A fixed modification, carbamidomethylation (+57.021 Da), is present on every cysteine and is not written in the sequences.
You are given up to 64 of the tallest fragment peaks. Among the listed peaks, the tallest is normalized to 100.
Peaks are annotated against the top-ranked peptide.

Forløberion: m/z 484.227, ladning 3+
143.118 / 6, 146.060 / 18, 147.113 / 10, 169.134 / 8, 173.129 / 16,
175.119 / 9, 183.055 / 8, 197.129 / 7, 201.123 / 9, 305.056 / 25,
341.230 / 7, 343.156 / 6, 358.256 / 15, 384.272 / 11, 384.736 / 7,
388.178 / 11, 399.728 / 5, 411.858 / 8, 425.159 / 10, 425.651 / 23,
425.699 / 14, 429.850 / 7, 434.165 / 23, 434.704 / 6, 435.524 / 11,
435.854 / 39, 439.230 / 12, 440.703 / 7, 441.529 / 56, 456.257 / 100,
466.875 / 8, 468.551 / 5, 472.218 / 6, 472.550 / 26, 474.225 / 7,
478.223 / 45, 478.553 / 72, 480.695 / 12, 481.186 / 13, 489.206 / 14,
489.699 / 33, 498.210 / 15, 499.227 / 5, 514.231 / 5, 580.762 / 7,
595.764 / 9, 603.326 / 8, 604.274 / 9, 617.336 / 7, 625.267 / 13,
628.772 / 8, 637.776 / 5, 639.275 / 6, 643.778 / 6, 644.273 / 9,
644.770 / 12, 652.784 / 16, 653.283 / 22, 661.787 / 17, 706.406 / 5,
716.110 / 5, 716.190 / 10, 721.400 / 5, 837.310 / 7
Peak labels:
y_1 147.113
b_3 341.230
b_4-NH3 439.230
b_4 456.257
parent-H2O³⁺ 478.223
parent-NH3³⁺ 478.553
y_8-H2O²⁺ 489.206
y_8-NH3²⁺ 489.699
y_8²⁺ 498.210
b_9²⁺ 514.231
b_10²⁺ 595.764
b_5 603.326
y_11-NH3²⁺ 639.275
b_11-H2O²⁺ 643.778
b_11-NH3²⁺ 644.273
b_11-NH3²⁺ iso1 644.770
b_11²⁺ 652.784
b_11²⁺ iso1 653.283
Suggested sequence: RALDFAVSEYNK with a calcium ion in place of two protons (+37.947 Da) (unlocalised) [0.90]
Protein match: Cystatin-C (Cst3, P21460)
Location: 45-56

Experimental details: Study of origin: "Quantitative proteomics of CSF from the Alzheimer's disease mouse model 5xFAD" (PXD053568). Derived from Mus musculus. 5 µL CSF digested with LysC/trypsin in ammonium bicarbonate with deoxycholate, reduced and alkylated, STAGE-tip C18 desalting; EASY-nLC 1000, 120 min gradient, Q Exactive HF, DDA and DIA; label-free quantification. Sample conditions: material: cerebrospinal fluid. Protein cleavage by trypsin. The spectra come from Q Exactive HF, and fragmentation was by HCD.